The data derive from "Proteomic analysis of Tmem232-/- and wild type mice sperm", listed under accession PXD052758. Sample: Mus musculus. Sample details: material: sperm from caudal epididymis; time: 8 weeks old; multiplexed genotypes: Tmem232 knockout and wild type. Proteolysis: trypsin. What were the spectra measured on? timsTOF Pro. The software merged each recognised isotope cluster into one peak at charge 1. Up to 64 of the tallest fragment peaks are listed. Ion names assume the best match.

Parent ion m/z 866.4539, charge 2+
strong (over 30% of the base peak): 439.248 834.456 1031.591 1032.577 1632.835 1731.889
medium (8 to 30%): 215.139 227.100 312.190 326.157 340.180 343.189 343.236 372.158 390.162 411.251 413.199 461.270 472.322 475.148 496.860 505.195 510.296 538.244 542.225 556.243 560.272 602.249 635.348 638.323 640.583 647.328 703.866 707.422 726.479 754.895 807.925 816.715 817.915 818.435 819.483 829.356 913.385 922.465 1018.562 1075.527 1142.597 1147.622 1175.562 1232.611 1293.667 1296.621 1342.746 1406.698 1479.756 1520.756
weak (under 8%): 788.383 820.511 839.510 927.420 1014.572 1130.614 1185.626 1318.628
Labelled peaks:
y4: 472.322
y9: 1031.591
y11 +M[Oxidation]D: 1293.667
y11(2+): 647.328
y12(2+) +I: 703.866
y14 +PE: 1632.835
b4: 439.248
b8: 913.385
y9-17: 1014.572
y11-18(2+): 638.323
y14-18(2+): 807.925
precursor-64(2+): 834.456
precursor: 1731.889
int(M[Oxidation]DPD): 475.148
int(EIM[Oxidation]D): 505.195
int(PDLAY): 560.272
int(PEIM[Oxidation]D): 602.249
Possible identities:
#1 VPEIM[Oxidation]DPDLAYLIAR (90%)
Modified residues: oxidation on M5; Precursor error: +1.1 ppm; Protein match: EF-hand domain-containing family member C2 (Efhc2, Q9D485); Location: 608-622